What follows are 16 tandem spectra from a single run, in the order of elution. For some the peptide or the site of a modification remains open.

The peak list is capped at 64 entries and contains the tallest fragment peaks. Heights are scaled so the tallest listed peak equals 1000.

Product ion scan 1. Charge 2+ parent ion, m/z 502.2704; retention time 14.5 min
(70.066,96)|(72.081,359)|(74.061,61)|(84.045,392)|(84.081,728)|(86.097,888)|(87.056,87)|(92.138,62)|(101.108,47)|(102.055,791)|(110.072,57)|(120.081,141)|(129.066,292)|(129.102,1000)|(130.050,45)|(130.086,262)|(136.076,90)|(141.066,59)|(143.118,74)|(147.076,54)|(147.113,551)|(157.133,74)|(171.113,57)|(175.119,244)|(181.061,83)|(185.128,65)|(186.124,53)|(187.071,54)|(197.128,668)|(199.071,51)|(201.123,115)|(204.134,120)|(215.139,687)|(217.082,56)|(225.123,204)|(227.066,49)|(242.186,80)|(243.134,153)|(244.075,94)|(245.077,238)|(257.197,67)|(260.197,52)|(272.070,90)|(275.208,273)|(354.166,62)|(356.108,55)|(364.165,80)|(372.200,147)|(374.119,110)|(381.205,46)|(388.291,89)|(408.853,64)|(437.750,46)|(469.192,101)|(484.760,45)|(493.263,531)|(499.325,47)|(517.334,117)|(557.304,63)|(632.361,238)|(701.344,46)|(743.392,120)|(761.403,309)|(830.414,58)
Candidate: EDIEELKK
Estimated confidence: 90%
PTMs: none
Protein: RNA polymerase sigma factor SigI1 (sigI1, A3DBH0)
Fragment ions:
147.113: y1
275.208: y2
388.291: y3
517.334: y4
437.750: y7^2+
245.077: b2
129.102: y1-H2O
130.086: y1-NH3
257.197: y2-H2O
499.325: y4-H2O
227.066: b2-H2O
469.192: b4-H2O
102.055: a1
217.082: a2
493.263: parent-H2O^2+
84.045: imm. E-H2O
84.081: imm. K-NH3
86.097: imm. L/I
101.108: imm. K

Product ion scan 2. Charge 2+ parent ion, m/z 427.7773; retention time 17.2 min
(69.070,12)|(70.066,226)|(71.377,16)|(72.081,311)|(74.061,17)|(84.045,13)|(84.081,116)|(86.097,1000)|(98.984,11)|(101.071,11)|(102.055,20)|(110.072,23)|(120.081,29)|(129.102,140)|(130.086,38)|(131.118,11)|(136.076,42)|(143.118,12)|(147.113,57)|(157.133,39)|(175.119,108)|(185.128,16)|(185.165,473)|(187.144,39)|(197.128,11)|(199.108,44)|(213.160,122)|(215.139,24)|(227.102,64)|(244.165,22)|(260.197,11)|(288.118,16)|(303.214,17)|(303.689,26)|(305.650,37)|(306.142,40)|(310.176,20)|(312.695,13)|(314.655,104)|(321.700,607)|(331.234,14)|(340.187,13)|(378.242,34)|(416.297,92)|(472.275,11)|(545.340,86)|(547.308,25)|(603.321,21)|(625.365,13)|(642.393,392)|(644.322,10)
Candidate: VLPELKR
Estimated confidence: 95%
PTMs: none
Fragment ions:
175.119: y1
303.214: y2
416.297: y3
545.340: y4
642.393: y5
321.700: y5^2+
378.242: y6^2+
213.160: b2
625.365: y5-NH3
312.695: y5-H2O^2+
185.165: a2
199.108: internal PE-CO
227.102: internal PE
340.187: internal LPE
70.066: imm. P
72.081: imm. V
84.045: imm. E-H2O
84.081: imm. K-NH3
86.097: imm. L/I
102.055: imm. E

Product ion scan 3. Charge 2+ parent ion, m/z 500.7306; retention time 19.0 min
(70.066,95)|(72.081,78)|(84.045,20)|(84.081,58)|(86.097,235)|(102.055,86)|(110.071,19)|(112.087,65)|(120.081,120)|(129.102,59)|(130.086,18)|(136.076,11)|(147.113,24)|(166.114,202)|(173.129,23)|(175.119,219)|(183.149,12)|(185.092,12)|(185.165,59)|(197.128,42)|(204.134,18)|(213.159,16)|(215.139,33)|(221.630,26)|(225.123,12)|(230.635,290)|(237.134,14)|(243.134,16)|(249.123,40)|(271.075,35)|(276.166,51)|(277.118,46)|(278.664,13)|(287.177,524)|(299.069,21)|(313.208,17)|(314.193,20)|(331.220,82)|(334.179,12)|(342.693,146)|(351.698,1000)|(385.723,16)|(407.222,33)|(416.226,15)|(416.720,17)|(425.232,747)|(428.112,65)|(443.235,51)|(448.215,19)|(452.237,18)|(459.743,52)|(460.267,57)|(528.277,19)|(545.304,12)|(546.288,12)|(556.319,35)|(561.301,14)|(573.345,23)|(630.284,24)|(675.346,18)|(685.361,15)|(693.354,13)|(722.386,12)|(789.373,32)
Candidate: none found

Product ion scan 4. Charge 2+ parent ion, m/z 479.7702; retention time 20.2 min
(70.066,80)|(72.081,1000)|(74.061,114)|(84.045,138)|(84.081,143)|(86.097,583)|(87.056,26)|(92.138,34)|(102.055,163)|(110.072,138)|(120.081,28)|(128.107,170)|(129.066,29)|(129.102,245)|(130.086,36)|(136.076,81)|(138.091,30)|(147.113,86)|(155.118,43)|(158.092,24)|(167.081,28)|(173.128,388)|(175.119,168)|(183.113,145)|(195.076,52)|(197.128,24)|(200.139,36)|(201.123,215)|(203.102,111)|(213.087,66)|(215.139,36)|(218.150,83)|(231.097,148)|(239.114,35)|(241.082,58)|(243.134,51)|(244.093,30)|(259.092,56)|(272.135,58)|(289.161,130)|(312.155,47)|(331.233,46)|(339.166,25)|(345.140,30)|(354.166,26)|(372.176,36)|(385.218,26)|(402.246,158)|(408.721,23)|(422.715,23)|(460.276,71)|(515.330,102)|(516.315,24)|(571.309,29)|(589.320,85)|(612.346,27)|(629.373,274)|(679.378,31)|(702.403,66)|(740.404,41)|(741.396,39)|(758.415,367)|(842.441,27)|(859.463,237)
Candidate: LSENILNR
Estimated confidence: 98%
PTMs: none
Protein: Thermostable beta-glucosidase B (bglB, P14002)
Fragment ions:
175.119: y1
289.161: y2
402.246: y3
515.330: y4
629.373: y5
758.415: y6
201.123: b2
158.092: y1-NH3
272.135: y2-NH3
385.218: y3-NH3
612.346: y5-NH3
740.404: y6-H2O
183.113: b2-H2O
312.155: b3-H2O
173.128: a2
244.093: internal EN
84.045: imm. E-H2O
86.097: imm. L/I
87.056: imm. N
102.055: imm. E

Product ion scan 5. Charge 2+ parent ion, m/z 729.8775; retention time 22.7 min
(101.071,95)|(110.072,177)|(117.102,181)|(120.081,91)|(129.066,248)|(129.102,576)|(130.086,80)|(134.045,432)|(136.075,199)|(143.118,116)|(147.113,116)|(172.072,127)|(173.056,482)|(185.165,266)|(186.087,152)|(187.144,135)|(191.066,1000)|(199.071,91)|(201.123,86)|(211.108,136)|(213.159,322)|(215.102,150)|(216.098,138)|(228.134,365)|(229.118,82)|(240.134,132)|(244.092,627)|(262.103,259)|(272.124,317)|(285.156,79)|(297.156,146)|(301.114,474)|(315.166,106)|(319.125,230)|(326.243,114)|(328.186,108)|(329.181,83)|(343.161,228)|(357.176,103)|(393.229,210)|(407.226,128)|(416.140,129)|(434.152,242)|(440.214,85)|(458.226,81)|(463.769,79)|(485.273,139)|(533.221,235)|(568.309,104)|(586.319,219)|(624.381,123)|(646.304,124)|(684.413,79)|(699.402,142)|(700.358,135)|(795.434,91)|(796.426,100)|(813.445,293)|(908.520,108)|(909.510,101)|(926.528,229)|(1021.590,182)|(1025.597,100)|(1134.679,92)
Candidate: unassigned

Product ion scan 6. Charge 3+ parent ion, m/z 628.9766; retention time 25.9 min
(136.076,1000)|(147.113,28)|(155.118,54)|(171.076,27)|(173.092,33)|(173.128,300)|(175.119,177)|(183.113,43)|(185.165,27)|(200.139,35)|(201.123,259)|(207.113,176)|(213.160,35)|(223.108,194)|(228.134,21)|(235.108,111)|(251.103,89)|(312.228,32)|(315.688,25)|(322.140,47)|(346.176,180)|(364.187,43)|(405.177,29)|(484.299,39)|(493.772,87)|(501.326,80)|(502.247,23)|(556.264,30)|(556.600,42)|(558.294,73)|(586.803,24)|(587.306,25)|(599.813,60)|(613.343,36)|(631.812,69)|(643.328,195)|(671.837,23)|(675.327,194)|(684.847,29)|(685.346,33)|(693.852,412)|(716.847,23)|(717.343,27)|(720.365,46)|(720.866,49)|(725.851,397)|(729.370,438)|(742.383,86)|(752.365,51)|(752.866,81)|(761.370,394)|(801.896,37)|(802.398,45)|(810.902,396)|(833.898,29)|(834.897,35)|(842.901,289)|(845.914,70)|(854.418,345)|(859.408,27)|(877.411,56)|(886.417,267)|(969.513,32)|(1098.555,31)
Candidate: unknown

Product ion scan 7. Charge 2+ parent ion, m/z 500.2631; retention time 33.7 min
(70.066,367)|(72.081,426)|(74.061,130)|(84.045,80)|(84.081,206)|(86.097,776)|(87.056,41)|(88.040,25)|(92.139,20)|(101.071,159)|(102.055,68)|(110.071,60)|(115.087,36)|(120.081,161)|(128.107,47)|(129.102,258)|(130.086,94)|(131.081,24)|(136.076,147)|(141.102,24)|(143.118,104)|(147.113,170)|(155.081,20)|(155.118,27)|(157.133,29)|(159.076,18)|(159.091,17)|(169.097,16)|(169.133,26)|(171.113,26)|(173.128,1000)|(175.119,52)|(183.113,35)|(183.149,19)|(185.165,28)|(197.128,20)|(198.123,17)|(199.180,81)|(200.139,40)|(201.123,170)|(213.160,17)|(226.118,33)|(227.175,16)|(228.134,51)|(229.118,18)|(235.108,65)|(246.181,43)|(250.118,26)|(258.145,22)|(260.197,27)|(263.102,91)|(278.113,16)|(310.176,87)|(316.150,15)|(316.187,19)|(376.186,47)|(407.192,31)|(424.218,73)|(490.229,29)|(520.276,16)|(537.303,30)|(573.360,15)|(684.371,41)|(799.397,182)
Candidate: TVDFFKDK
Estimated confidence: 65%
Fragment ions:
147.113: y1
537.303: y4
684.371: y5
799.397: y6
201.123: b2
316.150: b3
129.102: y1-H2O
130.086: y1-NH3
520.276: y4-NH3
183.113: b2-H2O
74.061: a1
173.128: a2
235.108: internal DF-CO
263.102: internal DF
72.081: imm. V
84.081: imm. K-NH3
88.040: imm. D
120.081: imm. F

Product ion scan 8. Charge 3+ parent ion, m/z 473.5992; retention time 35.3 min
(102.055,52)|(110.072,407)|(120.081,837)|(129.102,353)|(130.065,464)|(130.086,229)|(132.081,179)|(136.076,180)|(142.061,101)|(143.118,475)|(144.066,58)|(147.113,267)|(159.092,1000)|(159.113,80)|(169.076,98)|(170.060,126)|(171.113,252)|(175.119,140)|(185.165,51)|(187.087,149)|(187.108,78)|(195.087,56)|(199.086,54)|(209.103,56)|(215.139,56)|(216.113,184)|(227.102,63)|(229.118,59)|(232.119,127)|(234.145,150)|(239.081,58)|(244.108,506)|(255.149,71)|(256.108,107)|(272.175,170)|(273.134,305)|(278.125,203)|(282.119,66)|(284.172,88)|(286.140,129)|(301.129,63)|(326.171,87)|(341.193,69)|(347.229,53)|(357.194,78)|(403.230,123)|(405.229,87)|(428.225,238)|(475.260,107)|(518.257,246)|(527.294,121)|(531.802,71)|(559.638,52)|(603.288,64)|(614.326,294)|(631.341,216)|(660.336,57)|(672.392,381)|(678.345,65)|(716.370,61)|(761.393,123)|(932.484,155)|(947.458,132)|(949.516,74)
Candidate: not identified

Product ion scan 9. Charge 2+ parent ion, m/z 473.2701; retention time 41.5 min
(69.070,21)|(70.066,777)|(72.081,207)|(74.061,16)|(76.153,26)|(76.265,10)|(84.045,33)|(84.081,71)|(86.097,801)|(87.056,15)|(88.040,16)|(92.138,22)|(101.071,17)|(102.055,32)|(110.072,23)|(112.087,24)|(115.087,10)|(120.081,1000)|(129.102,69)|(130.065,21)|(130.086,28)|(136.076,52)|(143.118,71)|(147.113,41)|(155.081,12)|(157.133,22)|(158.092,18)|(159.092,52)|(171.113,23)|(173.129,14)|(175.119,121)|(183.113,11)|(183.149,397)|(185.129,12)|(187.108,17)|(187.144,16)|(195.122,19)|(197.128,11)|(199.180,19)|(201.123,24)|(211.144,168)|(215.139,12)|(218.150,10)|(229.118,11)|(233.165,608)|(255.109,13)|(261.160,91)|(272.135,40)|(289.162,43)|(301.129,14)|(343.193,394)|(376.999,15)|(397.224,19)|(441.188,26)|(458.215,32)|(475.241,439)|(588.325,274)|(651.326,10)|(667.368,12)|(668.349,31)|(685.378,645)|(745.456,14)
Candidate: FLPLWNR
Estimated confidence: 85%
PTMs: none
Protein: Methyl-accepting chemotaxis sensory transducer with Cache sensor (Cthe_3030, A3DJU7)
Fragment ions:
175.119: y1
289.162: y2
475.241: y3
588.325: y4
685.378: y5
343.193: y5^2+
261.160: b2
158.092: y1-NH3
272.135: y2-NH3
458.215: y3-NH3
668.349: y5-NH3
233.165: a2
183.149: internal LP-CO
211.144: internal LP
301.129: internal WN
397.224: internal PLW
70.066: imm. P
86.097: imm. L/I
87.056: imm. N
112.087: imm. R-NH3
120.081: imm. F
159.092: imm. W

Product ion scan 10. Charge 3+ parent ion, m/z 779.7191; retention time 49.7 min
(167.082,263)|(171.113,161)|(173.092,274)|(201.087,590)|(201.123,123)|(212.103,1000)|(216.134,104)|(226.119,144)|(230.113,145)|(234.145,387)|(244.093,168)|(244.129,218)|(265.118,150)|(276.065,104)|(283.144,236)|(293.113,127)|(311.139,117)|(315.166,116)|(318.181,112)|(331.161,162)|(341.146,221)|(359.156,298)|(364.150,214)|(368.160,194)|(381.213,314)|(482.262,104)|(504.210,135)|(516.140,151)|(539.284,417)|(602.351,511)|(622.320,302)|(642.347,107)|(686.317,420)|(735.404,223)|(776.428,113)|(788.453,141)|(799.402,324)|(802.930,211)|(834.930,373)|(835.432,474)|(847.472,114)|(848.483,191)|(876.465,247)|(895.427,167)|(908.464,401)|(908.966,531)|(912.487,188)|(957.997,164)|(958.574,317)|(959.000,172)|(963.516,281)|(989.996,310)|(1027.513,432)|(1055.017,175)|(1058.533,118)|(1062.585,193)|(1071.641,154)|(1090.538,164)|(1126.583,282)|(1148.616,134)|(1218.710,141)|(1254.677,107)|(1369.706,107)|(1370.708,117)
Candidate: GTAEYYGLEDKVDIIMGTFSK
Estimated confidence: 90%
PTMs: none
Protein: Putative 8-amino-7-oxononanoate synthase/2-amino-3-ketobutyrate coenzyme A ligase (Cst_c23550, L7VM73)
Fragment ions:
234.145: y2
381.213: y3
482.262: y4
539.284: y5
908.464: y16^2+
989.996: y17^2+
230.113: b3
359.156: b4
216.134: y2-H2O
212.103: b3-H2O
341.146: b4-H2O
504.210: b5-H2O
331.161: a4
364.150: internal AEY
908.966: y16^2+ isotope

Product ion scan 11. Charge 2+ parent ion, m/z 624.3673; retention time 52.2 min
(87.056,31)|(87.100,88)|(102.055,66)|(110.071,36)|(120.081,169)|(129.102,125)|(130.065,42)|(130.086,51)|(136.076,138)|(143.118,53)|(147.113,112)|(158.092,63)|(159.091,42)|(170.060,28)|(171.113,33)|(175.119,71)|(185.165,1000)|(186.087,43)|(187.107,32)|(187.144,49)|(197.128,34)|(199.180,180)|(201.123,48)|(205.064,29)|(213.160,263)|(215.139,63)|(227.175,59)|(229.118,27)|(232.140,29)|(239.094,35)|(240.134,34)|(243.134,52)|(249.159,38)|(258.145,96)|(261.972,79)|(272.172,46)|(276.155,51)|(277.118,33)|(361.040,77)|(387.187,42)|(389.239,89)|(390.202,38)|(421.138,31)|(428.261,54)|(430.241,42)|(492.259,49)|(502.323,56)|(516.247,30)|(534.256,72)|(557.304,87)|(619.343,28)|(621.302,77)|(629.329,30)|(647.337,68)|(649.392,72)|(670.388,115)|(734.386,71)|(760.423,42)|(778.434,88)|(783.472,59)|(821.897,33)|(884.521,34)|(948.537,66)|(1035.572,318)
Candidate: unidentified

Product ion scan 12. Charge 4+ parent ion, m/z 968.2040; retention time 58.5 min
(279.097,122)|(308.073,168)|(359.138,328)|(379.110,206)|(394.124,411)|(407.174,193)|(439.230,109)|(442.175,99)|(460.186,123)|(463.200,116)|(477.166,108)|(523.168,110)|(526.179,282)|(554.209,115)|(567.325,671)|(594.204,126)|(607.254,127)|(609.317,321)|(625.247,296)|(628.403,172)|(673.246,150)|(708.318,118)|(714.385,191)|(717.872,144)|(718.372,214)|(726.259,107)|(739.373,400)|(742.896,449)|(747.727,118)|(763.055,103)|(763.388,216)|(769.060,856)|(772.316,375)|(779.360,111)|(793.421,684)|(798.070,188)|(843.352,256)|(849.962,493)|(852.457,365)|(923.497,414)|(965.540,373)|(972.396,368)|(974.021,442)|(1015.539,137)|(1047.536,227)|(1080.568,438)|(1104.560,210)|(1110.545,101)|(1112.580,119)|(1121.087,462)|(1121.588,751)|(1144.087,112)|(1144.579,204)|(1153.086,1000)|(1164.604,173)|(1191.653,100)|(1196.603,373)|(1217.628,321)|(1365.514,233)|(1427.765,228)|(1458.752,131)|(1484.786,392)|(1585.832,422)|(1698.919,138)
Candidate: unassigned

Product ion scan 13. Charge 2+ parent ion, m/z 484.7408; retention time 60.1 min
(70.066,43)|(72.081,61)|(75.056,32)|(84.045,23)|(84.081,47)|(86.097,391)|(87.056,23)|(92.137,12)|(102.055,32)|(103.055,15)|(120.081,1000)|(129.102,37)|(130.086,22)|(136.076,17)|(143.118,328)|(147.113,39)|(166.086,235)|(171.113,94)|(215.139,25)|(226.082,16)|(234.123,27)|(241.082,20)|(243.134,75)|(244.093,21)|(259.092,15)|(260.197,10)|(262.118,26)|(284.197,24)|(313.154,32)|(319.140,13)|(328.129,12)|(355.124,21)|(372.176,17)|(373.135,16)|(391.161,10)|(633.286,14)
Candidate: not identified

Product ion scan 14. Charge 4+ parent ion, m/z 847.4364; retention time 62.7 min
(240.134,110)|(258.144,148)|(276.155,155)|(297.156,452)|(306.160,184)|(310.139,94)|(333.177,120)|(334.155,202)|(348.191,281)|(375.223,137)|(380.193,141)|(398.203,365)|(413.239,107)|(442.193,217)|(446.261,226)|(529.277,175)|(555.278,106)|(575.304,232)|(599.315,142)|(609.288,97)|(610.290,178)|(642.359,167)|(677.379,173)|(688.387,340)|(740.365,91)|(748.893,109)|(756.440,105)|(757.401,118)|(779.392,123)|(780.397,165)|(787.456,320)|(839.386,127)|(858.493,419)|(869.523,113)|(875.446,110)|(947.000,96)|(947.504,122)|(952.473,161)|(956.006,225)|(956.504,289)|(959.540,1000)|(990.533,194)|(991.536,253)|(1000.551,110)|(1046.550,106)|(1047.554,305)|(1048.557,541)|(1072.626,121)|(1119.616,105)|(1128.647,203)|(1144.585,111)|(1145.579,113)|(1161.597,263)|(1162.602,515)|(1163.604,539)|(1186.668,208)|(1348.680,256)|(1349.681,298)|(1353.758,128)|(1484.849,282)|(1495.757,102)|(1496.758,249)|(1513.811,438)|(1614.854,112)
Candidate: no reliable match
Part of the spectrum fits: TVFWNGPLGLFEDAK/2 at m/z 847.43, with y3 333.177, b3 348.191, y5 609.288, y7 779.392, y10 1046.550

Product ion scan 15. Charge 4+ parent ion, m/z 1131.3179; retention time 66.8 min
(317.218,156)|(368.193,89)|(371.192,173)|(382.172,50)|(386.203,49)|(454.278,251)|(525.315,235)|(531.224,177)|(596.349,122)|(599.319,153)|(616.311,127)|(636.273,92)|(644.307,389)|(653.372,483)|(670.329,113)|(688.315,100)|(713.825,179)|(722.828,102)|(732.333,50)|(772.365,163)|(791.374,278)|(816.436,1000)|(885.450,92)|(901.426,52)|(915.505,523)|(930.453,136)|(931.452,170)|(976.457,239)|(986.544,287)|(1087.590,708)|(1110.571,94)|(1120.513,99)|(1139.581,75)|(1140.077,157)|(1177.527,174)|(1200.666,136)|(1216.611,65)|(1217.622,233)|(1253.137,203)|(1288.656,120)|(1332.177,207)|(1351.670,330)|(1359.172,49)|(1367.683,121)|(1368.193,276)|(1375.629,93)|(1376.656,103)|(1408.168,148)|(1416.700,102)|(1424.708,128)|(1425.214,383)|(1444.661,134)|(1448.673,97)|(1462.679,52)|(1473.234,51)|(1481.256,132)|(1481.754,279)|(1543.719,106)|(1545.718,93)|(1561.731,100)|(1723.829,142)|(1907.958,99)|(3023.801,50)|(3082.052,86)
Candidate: unassigned

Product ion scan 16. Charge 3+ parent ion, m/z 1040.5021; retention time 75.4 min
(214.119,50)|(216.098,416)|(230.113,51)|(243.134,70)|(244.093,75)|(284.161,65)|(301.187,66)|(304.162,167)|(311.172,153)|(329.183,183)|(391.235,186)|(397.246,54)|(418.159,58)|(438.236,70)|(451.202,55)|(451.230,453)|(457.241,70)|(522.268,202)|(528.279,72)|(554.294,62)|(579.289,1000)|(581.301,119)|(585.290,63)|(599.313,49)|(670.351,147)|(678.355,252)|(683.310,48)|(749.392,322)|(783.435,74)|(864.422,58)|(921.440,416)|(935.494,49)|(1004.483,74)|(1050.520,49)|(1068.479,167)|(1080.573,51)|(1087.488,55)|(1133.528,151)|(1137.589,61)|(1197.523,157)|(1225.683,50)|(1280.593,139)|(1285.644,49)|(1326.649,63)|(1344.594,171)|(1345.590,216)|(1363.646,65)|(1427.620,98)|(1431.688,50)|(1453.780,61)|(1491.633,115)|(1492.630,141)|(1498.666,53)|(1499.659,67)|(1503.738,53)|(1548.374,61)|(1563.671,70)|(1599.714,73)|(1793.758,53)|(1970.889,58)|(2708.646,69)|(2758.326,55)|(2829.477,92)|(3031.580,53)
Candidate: not identified

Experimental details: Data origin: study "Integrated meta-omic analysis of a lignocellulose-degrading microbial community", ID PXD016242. Experimental condition: organism: SEM1b microbial consortium (Ruminiclostridium thermocellum, Coprothermobacter proteolyticus, Methanothermobacter thermautotrophicus and others); material: cells from culture; medium: spruce cellulose medium; time: 23 h. Proteolytic enzyme: trypsin. Instrument and fragmentation method: Q Exactive, HCD.